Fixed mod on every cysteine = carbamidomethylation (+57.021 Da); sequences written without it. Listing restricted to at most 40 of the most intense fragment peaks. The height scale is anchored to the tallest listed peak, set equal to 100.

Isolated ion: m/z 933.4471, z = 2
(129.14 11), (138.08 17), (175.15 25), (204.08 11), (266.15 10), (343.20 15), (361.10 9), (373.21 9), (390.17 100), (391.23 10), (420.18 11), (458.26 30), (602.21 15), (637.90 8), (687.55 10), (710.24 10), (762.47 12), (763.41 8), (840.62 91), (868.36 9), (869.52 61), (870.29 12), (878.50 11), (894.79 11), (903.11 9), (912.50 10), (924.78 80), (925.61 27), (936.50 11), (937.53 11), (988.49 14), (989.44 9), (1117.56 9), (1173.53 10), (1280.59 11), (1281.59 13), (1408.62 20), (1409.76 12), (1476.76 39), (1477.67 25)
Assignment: ADRDKYELLCPDNTR
Estimated confidence: 0.99
Mods: only the fixed ones
Chemical formula: C77H124N24O28S
Monoisotopic mass: 1864.8738 Da
Precursor mass error: +3.2 ppm
Intensity explained: 65%
Bond coverage: 9 of 14
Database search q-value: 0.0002
Stretches of unproven order: A1-D2, L8-C10, P11-D12, N13-T14
Fragment matches:
m/z 175.15: y1
m/z 343.20: b3
m/z 373.21: y3-NH3
m/z 390.17: y3
m/z 391.23: y3 isotope
m/z 458.26: b4
m/z 602.21: y5
m/z 762.47: y6 or y12++
m/z 840.62: y13++
m/z 878.50: b7
m/z 924.78: precursor-H2O++
m/z 988.49: y8
m/z 989.44: y8 isotope
m/z 1117.56: y9
m/z 1280.59: y10
m/z 1408.62: y11
m/z 1409.76: y11 isotope
m/z 1476.76: b12
m/z 1477.67: b12 isotope

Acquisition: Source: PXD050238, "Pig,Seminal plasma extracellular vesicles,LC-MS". Source species: Sus scrofa domesticus. Conditions of this sample: strain: Yorkshire; material: seminal plasma extracellular vesicles; extract: ultracentrifugation-isolated vesicles, urea lysis, FASP trypsin digest. Digestion protease: trypsin. MS2 spectra: HCD, acquired on Orbitrap Fusion. MS2 resolution: low (0.5 m/z tolerance).